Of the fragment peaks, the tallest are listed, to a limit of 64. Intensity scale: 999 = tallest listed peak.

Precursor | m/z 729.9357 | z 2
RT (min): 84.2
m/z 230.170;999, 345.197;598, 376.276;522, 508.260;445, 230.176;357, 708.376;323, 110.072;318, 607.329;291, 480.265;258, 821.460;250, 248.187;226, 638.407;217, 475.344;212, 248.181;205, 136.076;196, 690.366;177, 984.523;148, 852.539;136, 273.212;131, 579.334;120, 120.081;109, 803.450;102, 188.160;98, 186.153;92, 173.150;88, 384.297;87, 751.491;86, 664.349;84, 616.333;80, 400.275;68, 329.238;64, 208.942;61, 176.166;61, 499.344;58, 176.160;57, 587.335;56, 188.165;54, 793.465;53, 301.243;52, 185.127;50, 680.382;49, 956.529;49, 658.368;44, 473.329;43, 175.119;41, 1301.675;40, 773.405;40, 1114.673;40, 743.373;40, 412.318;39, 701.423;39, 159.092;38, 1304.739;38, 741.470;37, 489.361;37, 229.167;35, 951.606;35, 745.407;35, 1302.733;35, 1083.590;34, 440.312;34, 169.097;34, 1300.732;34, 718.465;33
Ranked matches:
1) [+229.1629]-DYVTLYVK[+229.1629]: 0.99
Formula: C64[13C]8H113N11[15N]2O18
Monoisotopic mass: 1457.8536 Da
Mass error: +2.3 ppm
Matched intensity: 63%
Bond coverage: 7 of 7
From protein: Beta-mannosidase (MANBA, O00462)
Residues: 480-487
Species: Homo sapiens
Fragment matches: y1 376.276 | y2 475.344 | y3 638.407 | y4 751.491 | y5 852.539 | y6 951.606 | y7 1114.673 | b1 345.197 | b2 508.260 | b3 607.329 | b4 708.376 | b5 821.460 | b6 984.523 | b7 1083.590 | b4-H2O 690.366 | b5-H2O 803.450 | a2 480.265 | a3 579.334 | a4 680.382 | a5 793.465 | a6 956.529 | Y immonium 136.076 | whole tag 230.170

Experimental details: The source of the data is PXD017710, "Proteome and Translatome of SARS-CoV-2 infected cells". Sample organism: Homo sapiens. Experimental condition: run type: fraction series; material: cells; fraction: 5. The sample was digested using trypsin. MS instrument: Q Exactive HF | fragmentation: HCD.